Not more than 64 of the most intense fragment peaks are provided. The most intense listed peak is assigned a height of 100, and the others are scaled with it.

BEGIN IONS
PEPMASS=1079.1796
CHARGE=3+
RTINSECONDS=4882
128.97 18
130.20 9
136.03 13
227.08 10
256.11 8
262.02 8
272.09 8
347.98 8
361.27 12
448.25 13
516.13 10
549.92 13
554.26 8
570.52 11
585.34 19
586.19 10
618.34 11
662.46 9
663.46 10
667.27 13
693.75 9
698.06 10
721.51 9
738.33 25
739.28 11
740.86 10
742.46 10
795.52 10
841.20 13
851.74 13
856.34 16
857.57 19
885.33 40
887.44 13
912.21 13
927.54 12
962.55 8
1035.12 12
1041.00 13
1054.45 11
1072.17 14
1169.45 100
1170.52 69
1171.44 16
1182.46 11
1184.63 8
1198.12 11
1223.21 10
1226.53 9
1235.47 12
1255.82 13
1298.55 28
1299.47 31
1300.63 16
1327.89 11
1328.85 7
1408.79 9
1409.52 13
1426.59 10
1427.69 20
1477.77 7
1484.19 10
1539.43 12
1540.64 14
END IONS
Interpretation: EHAETVAFPTGLAATEALQEPTDNMYSVSR - 0.99
Monoisotopic mass: 3234.5139 Da | Error: +0.9 ppm | Bond coverage: 11 of 29 | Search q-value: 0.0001 | Order not fixed by the main ion series: E1-V6, P9-L18, P21-D23, M25-Y26, S29-R30
Peak assignments:
  262.02 y2
  361.27 y3
  448.25 y4
  742.46 y6
  856.34 y7
  1169.45 y10
  585.34 y10^2
  1298.55 y11
  1426.59 y12
  667.27 b6
  738.33 b7
  885.33 b8
  1054.45 y9-H2O
  1409.52 y12-NH3
  1235.47 b12-H2O
  136.03 imm Y
  739.28 b7 isotope
  1170.52 y10 isotope

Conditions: Sample from Xenopus laevis. Recorded for this sample: material: egg extract; extract: biotinylated H3.3 N-terminal tail peptide pull-down, streptavidin beads. Enzyme: trypsin. Note that the data were acquired on Orbitrap Fusion with HCD fragmentation. Fragment tolerance: 0.5 m/z.